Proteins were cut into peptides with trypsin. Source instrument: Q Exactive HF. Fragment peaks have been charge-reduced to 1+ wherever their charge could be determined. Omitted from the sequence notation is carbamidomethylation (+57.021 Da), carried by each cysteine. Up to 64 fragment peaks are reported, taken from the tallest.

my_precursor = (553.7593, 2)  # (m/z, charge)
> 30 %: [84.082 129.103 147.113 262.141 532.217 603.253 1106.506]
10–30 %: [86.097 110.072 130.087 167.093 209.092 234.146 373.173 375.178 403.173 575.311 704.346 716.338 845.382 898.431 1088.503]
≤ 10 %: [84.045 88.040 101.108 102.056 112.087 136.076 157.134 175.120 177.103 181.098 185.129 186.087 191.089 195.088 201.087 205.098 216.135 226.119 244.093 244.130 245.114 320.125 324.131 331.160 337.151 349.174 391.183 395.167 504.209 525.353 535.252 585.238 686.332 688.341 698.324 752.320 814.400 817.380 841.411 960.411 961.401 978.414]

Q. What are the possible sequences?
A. (-17.03)-QPGHEALEDK
Est. probability: 0.99

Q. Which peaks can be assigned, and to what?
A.
- y1, 147.113
- y2, 262.141
- y3, 391.183
- y5, 575.311
- y6, 704.346
- y7, 841.411
- y8, 898.431
- b2, 209.092
- b4, 403.173
- b5, 532.217
- b6, 603.253
- b7, 716.338
- b8, 845.382
- b9, 960.411
- y1-H2O, 129.103
- y1-NH3, 130.087
- y2-H2O, 244.130
- y2-NH3, 245.114
- y3-H2O, 373.173
- y6-H2O, 686.332
- b6-H2O, 585.238
- b7-H2O, 698.324
- a1, 84.045
- a2, 181.098
- a4, 375.178
- a7, 688.341
- internal-AL-CO, 157.134
- internal-GH-CO, 167.093
- internal-AL, 185.129
- internal-GH, 195.088
- internal-EA, 201.087
- internal-GHE, 324.131
- internal-GHEA, 395.167
- immonium K-NH3, 84.082
- immonium L/I, 86.097
- immonium D, 88.040
- immonium K, 101.108
- immonium E, 102.056
- immonium H, 110.072

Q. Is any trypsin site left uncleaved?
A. None present.

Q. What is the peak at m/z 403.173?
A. m/z 403.173 represents b4, namely the first 4 residues (QPGH), charge 1+.

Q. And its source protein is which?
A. Succinate--CoA ligase [ADP-forming] subunit beta (sucC, A0ABY3Z1Y8), residues 219 to 228.